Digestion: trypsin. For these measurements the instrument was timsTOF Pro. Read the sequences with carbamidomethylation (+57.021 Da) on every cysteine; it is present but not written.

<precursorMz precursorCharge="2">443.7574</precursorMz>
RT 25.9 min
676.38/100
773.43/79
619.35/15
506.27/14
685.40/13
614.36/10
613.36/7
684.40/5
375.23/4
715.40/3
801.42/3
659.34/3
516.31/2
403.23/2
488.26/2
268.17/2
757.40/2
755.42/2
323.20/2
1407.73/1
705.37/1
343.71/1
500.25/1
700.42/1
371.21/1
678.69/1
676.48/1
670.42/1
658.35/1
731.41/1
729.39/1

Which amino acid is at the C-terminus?
R, that is, arginine.

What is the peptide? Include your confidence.
LPGLMTVR, 99%

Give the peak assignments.
268.17  b3
488.26  y4-18
500.25  int(PGLMT)
506.27  y4
619.35  y5
676.38  y6
755.42  y7-18
773.43  y7
Likely co-fragmented peptide: SIAPLLDR (2+, m/z 442.76): y3 403.23, y4 516.31, y5 613.36, y6 684.40